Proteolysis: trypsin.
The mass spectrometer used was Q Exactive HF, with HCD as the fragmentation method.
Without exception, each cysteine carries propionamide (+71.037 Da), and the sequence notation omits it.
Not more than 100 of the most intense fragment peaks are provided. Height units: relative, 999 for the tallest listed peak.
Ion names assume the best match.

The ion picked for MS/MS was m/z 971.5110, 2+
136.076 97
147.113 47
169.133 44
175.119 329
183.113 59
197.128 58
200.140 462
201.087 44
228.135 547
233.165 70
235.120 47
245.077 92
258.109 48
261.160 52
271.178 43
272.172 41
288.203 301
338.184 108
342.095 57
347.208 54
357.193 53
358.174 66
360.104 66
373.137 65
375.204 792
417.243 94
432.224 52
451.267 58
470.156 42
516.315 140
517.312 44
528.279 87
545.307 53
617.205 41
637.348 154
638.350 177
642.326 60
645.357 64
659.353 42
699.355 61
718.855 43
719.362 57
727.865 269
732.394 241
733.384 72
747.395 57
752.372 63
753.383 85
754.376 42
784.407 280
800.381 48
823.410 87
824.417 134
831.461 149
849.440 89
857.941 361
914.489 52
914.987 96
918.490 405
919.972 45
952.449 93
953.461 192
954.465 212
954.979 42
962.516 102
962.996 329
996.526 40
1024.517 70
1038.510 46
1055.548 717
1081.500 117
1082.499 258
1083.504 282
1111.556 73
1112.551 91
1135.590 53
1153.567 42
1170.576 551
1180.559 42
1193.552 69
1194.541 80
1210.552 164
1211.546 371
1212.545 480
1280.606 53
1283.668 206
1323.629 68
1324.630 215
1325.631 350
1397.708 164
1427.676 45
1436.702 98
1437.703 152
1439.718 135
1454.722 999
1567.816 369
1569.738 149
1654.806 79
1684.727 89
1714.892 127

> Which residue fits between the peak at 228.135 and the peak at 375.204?
The gap equals 147.069 and corresponds to phenylalanine (F), which has a residue mass of 147.068.

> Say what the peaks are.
[(1454.722, "y13"), (375.204, "b3"), (1055.548, "y9"), (1170.576, "y10"), (228.135, "b2"), (200.140, "a2"), (918.490, "y8"), (1567.816, "y14"), (857.941, "y15^2+"), (175.119, "y1"), (962.996, "precursor-NH3^2+"), (288.203, "y2"), (784.407, "y14^2+"), (727.865, "y13^2+"), (732.394, "y6"), (1283.668, "y11"), (1397.708, "y12"), (1437.703, "y13-NH3"), (831.461, "y7"), (516.315, "y4"), (1714.892, "y15"), (1436.702, "y13-H2O"), (914.987, "y16^2+ 13C"), (417.243, "y3"), (1112.551, "b10 13C"), (528.279, "y9^2+"), (1654.806, "b15"), (1111.556, "b10"), (1024.517, "b9"), (233.165, "int. LF-CO"), (358.174, "b3-NH3"), (645.357, "y5"), (699.355, "y12^2+"), (719.362, "y13-H2O^2+ 13C"), (347.208, "a3"), (357.193, "b3-H2O"), (545.307, "b5"), (432.224, "int. FIGN"), (261.160, "int. LF"), (914.489, "y16^2+"), (517.312, "a5"), (271.178, "y2-NH3"), (718.855, "y13-H2O^2+"), (754.376, "b14-H2O^2+"), (659.353, "b6"), (996.526, "a9")]

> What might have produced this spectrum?
NLFIGNLDHSVSEVELR
Conf.: 99%

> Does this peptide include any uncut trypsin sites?
Missed cleavages: none.